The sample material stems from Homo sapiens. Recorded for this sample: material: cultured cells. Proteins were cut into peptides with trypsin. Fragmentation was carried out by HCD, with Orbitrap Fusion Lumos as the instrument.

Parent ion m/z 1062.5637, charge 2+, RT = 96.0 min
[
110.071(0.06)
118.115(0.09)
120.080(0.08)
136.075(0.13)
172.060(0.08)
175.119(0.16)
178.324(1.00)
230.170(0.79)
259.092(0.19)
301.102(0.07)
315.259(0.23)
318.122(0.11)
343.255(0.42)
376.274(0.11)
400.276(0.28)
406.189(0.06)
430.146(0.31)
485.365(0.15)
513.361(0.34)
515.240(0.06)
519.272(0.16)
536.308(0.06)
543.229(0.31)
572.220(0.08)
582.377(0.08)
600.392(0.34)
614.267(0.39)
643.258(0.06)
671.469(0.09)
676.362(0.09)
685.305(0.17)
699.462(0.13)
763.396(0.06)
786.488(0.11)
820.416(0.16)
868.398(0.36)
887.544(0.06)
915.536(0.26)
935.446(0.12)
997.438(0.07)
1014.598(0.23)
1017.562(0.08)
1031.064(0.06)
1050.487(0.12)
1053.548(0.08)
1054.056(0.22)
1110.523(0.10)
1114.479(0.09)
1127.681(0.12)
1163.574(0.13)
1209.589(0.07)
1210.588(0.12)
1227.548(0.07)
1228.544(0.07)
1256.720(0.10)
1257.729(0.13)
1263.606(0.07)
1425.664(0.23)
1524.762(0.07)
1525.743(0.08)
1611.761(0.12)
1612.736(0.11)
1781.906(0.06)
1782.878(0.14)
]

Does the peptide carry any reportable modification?
Yes, namely a TMT 6/10/11-plex tag on the N-terminus and carbamidomethylation on C16.

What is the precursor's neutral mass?
By the relation M = (m/z − 1.00728) × 2, M is 2123.113 Da.

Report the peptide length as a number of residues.
It has 17 residues.

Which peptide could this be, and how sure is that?
[TMT6plex]-IGLSVSEVIEGYEIAC[Carbamidomethyl]R (confident, 99%)

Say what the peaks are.
y1 175.119 | y3 406.189 | y4 519.272 | y7 868.398 | y8 997.438 | y9 1110.523 | y10 1209.589 | y12 1425.664 | y13 1524.762 | y14 1611.761 | y16 1781.906 | b1 343.255 | b2 400.276 | b3 513.361 | b4 600.392 | b5 699.462 | b6 786.488 | b7 915.536 | b8 1014.598 | b9 1127.681 | b10 1256.720 | y2-17 318.122 | b4-18 582.377 | a1 315.259 | a3 485.365 | a5 671.469 | a7 887.544 | precursor-18^2+ 1053.548 | precursor-17^2+ 1054.056 | imm. Y 136.075 | tag ion 230.170 | b10 iso1 1257.729

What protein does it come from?
T-complex protein 1 subunit theta (CCT8, P50990), residues 121 to 137.

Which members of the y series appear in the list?
y1, y3, y4, y7, y8, y9, y10, y12, y13, y14 and y16.

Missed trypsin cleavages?
Zero missed sites.

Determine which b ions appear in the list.
b1, b2, b3, b4, b5, b6, b7, b8, b9 and b10.